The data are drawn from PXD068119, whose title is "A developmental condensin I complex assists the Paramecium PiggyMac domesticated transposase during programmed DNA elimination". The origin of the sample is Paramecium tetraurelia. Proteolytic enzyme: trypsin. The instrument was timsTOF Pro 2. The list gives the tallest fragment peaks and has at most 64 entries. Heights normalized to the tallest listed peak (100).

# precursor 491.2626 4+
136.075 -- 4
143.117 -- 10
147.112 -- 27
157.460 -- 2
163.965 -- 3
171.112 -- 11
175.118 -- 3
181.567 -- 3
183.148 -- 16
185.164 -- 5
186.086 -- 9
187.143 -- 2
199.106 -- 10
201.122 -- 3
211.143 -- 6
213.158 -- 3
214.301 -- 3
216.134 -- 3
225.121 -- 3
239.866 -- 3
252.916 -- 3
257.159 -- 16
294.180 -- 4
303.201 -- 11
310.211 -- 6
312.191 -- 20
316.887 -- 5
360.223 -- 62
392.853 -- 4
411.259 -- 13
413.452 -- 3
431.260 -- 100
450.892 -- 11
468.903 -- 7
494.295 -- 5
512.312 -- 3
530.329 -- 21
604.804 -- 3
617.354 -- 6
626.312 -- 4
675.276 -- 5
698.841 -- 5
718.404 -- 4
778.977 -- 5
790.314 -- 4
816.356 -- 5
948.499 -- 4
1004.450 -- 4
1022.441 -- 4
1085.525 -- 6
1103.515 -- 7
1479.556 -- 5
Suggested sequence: TPIVTLDHHTETSVAGGVK
How sure: 99%
Modifications: none
Formula: C85H140N24O29
Monoisotopic mass: 1961.0218 Da
Mass error: -0.3 ppm
Cleavages seen: 12 of 18
Protein match: Chromosome undetermined scaffold_48, whole genome shotgun sequence (GSPATT00016207001, Q6PRD4)
Position in protein: 279-297
Organism: Paramecium tetraurelia
Precursor neutral mass: 1961.021 Da
Residues the ladder does not order: T1-P2, L6-H9, T10-E11, G17-V18
Marked peaks:
y_1	147.11
a_2	171.11
int(PI-CO)	183.15
int(IV-CO)	185.16
int(AGG)	186.09
b_2	199.11
int(VT)	201.12
int(PI)	211.14
int(IV)	213.16
y_5 2+	216.13
b_3-H2O	294.18
y_3	303.20
int(PIV)	310.21
b_3	312.19
y_4	360.22
b_4	411.26
y_5	431.26
b_5-H2O	494.30
b_5	512.31
y_6	530.33
y_7	617.35
y_8	718.40
y_10	948.50